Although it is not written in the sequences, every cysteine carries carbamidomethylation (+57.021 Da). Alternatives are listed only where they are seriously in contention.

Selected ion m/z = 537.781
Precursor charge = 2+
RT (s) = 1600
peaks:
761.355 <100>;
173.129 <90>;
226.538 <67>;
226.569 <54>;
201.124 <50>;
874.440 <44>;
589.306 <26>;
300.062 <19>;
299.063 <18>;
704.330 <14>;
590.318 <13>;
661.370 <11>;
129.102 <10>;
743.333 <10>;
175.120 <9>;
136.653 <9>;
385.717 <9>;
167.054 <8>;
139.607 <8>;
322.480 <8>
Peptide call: SLIGDTQANR
Match probability: 99%
Other contenders: -
PTMs: none
Chemical formula: C43H75N15O17
Monoisotopic mass: 1073.5465 Da
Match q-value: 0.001
Marked peaks: y1+ 175.12, y5+ 589.31, y6+ 704.33, y7+ 761.36, y8+ 874.44, b2+ 201.12, a2+ 173.13

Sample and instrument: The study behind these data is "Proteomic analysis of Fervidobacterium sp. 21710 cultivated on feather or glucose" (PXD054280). Conditions of this sample: organism: Fervidobacterium sp; strain: DSM 21710; genome: CP126500. Protease: trypsin. The instrument used was Orbitrap Exploris 480.